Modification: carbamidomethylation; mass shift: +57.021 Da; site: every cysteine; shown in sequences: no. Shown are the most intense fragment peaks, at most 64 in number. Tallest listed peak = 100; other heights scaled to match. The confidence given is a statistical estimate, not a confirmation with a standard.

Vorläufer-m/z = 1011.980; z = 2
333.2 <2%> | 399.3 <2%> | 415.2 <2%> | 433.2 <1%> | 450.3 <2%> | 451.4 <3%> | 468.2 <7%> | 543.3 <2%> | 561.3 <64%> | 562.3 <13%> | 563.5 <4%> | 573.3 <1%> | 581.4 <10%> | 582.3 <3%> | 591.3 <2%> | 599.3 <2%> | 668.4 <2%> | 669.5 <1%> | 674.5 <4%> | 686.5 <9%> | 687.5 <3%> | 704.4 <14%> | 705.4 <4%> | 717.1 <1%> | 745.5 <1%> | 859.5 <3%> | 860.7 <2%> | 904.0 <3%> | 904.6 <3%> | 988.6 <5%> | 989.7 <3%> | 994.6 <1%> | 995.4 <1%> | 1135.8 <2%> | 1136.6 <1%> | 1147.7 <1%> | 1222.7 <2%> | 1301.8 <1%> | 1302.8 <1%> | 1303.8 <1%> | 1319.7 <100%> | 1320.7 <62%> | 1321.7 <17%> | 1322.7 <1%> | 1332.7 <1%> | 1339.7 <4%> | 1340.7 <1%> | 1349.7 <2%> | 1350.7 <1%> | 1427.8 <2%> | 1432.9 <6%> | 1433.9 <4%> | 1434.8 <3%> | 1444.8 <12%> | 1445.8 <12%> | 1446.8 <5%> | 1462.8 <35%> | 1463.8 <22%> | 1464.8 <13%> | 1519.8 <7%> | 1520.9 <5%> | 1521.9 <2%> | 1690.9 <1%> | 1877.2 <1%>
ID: not identified

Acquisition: Sample source (organism): Homo sapiens. 100 µg protein extract separated on 10% SDS-PAGE; each lane cut into 22 bands, in-gel trypsin digestion; label-free LC-MS/MS on LTQ or LTQ Orbitrap Velos. The sample: material: carotid atherosclerotic plaque tissue; clinical group: carotid atherosclerosis; method: SDS-PAGE in-gel tryptic digest, label-free LC-MS/MS; fraction: gel band 3. Proteolytic enzyme: trypsin. The method of fragmentation was CID. Fragment m/z values are accurate only to about 0.5.